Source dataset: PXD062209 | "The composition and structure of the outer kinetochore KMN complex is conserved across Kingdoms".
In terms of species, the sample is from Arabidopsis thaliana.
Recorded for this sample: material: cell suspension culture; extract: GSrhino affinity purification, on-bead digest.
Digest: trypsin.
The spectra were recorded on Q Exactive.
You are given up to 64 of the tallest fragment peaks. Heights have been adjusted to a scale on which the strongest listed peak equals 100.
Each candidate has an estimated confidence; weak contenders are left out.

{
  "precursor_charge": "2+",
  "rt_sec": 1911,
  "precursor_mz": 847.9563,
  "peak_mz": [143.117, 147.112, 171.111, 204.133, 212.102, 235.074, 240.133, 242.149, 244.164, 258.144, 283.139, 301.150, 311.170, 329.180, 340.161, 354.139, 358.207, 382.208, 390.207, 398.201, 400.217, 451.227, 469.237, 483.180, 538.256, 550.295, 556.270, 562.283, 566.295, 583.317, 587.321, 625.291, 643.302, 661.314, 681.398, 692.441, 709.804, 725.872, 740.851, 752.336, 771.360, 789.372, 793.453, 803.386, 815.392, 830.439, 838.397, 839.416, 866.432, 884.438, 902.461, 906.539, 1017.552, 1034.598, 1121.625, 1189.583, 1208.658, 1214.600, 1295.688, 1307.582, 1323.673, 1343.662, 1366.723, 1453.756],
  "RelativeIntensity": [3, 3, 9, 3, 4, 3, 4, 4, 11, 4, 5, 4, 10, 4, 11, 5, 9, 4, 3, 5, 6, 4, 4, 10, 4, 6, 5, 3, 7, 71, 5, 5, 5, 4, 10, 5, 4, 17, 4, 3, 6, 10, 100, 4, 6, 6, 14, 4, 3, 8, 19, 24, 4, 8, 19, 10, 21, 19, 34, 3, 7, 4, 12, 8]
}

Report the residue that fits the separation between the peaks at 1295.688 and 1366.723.
Gap 71.035: alanine (A), residue mass 71.037.

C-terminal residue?
K (lysine).

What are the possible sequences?
VAASASSSQLPLPQNPK (prob. 99%)

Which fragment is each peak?
143.117 a2, 147.112 y1, 171.111 b2, 212.102 NP internal, 242.149 b3, 244.164 y2, 301.150 AASA internal, 311.170 b4-H2O, 329.180 b4, 340.161 PQN internal, 358.207 y3, 382.208 b5-H2O, 400.217 b5, 469.237 b6-H2O, 550.295 PLPQN internal, 556.270 b7-H2O, 566.295 y5-NH3, 583.317 y5, 643.302 b8-H2O, 661.314 b8, 771.360 b9-H2O, 789.372 b9, 793.453 y7, 884.438 b10-H2O, 902.461 b10, 906.539 y8, 1034.598 y9, 1121.625 y10, 1208.658 y11, 1295.688 y12, 1366.723 y13, 1453.756 y14

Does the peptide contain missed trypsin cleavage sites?
None present.

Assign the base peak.
m/z 793.453: y7, the last 7 residues (PLPQNPK), charge 1+.

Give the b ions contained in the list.
b2, b3, b4, b5, b8, b9 and b10.